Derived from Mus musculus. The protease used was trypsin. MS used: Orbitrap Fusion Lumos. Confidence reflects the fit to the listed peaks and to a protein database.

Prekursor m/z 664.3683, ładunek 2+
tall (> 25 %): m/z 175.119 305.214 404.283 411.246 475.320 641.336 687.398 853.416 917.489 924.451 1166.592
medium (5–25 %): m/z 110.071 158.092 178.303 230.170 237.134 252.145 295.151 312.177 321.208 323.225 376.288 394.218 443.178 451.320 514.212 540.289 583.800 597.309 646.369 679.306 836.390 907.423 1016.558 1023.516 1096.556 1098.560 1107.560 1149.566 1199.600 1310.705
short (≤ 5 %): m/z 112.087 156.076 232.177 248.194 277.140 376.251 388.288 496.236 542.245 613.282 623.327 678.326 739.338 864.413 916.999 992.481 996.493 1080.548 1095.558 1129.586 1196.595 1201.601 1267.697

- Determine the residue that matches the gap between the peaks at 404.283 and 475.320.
  The distance between the peaks is 71.037, which fits the residue mass of alanine (A), 71.037.

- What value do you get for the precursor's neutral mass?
  A neutral mass of 1326.722 Da follows from (m/z − 1.00728) × 2.

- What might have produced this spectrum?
  * (tmtpro)-VAPDTEVHR [99%]

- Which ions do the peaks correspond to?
  110.071 imm. H, 112.087 imm. R-NH3, 158.092 y1-NH3, 175.119 y1, 237.134 int(VH), 295.151 y2-NH3, 305.214 tag ion, 312.177 y2, 376.288 a1, 394.218 y3-NH3, 404.283 b1, 411.246 y3, 443.178 int(PDTE), 475.320 b2, 540.289 y4, 542.245 int(PDTEV), 623.327 y5-H2O, 641.336 y5, 679.306 int(PDTEVH), 687.398 b4, 739.338 y6-NH3, 836.390 y7-NH3, 853.416 y7, 907.423 y8-NH3, 917.489 b6, 924.451 y8, 1016.558 b7

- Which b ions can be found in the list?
  b1, b2, b4, b6 and b7.